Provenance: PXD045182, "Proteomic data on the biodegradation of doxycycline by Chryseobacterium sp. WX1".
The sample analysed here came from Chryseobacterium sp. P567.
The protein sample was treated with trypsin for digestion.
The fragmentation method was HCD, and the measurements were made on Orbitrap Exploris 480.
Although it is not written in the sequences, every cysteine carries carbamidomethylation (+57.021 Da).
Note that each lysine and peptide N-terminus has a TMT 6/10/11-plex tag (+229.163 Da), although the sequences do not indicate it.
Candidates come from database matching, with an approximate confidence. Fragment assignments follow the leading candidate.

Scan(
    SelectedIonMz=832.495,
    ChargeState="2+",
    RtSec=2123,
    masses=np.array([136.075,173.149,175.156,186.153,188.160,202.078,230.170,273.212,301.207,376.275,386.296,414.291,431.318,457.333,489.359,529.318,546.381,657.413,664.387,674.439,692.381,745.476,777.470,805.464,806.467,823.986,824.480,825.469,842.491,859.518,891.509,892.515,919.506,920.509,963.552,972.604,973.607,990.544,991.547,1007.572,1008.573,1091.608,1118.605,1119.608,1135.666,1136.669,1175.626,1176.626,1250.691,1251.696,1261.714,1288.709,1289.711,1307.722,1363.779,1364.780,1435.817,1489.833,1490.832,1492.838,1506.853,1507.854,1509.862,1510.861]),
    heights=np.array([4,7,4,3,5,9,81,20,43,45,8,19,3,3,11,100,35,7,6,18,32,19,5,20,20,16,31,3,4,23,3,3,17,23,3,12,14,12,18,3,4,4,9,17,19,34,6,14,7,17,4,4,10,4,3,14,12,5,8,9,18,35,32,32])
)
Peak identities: 376.275 (y1); 489.359 (y2); 546.381 (y3); 674.439 (y4); 745.476 (y5); 859.518 (y6); 972.604 (y7); 1135.666 (y8); 1250.691 (y9); 1363.779 (y10); 301.207 (b1); 414.291 (b2); 529.318 (b3); 692.381 (b4); 805.464 (b5); 919.506 (b6); 990.544 (b7); 1118.605 (b8); 1175.626 (b9); 1288.709 (b10); 657.413 (y4-17); 842.491 (y6-17); 273.212 (a1); 386.296 (a2); 664.387 (a4); 777.470 (a5); 891.509 (a6); 823.986 (precursor-17^2+); 136.075 (Imm-Y); 230.170 (cleaved tag); 806.467 (b5 isotope); 824.480 (precursor-17^2+ isotope); 892.515 (a6 isotope); 973.607 (y7 isotope)
Sequences that fit:
1. ALDYLNAQGLK 0.99
Mods: only the fixed ones
Bond coverage: 10 of 10
Protein match: Rhodanese-like domain-containing protein (EU348_16500, A0A411DQU1)
Observed mass: 1662.975 Da